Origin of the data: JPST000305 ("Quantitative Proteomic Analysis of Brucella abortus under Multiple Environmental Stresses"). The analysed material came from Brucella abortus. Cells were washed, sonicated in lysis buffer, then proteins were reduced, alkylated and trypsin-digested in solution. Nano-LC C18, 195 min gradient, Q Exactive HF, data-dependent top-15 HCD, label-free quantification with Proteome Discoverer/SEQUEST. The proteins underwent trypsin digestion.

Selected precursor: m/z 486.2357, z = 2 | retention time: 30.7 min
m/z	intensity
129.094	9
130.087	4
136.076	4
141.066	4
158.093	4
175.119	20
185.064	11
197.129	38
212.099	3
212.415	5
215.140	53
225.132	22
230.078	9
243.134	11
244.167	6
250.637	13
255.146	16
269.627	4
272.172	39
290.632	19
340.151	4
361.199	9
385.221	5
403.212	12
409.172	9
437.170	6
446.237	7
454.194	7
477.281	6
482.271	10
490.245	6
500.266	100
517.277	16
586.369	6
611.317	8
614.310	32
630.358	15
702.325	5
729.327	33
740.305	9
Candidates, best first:
#1 ELDNPMPR: 0.99
Mods: none
Theoretical neutral mass: 970.4542 Da
Error: +2.7 ppm
Share of listed intensity explained: 53%
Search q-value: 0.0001
Protein's organism: Brucella abortus
Observed mass: 970.457 Da
Residues the ladder does not order: E1-L2
Ion assignments: 175.119: y1; 272.172: y2; 403.212: y3; 500.266: y4; 250.637: y4++; 614.310: y5; 243.134: b2; 158.093: y1-NH3; 255.146: y2-NH3; 340.151: b3-H2O; 454.194: b4-H2O; 215.140: a2; 230.078: internal-DN